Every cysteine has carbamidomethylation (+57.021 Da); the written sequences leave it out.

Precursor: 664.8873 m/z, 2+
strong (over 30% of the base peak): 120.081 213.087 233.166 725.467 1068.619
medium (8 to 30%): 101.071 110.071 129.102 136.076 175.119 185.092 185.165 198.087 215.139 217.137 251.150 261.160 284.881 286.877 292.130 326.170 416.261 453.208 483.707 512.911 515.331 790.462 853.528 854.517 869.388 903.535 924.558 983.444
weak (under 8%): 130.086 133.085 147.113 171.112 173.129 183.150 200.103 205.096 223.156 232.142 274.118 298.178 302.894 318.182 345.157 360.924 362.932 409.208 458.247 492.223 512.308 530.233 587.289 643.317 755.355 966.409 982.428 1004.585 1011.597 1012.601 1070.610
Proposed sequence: LFGSAQPLVALGR, 0.99
Mods: none
Chemical formula: C61H101N17O16
Error: -0.9 ppm
Explained intensity: 51%
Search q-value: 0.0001
Observed mass: 1327.760 Da
Residues whose order the peaks leave open: L1-F2, P7-L8, A10-L11
Peak labels:
101.071 imm(Q)
120.081 imm(F)
171.112 VA internal
175.119 y1
200.103 AQ internal
205.096 FG internal
232.142 y2
233.166 a2
261.160 b2
274.118 FGS-H2O internal
292.130 FGS internal
318.182 b3
416.261 y4
515.331 y5
587.289 b6-NH3
725.467 y7
853.528 y8
924.558 y9
1011.597 y10
1012.601 y10 13C
1068.619 y11

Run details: Cleavage enzyme: trypsin. Tandem mass spectra were obtained on Q Exactive by means of HCD fragmentation.